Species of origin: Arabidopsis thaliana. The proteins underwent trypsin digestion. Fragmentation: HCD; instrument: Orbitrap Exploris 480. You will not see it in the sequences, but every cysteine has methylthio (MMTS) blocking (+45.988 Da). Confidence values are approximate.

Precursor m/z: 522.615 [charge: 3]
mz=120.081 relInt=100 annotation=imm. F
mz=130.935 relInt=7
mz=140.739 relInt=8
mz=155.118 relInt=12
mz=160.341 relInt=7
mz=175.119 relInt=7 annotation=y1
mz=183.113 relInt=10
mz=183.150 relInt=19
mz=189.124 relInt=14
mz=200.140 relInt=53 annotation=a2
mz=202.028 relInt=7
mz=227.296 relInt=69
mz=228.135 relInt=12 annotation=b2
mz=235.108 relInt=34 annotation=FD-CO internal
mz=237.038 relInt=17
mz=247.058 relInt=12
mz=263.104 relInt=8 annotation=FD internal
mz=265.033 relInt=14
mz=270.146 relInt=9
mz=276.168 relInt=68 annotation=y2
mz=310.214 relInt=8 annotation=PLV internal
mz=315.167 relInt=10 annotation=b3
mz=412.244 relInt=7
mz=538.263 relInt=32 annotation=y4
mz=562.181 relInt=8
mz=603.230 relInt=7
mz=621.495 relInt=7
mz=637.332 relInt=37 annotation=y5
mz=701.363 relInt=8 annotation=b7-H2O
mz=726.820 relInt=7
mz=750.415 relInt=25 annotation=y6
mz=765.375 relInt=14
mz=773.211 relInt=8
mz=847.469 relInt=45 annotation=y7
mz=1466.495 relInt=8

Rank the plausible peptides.
NISSLGFPLVFDTR
Estimated probability: 99%

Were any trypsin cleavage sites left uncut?
Missed cleavages: none.

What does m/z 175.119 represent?
m/z 175.119 is due to y1, that is, the last residue (R), charge 1+.

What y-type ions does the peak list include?
y1, y2, y4, y5, y6 and y7.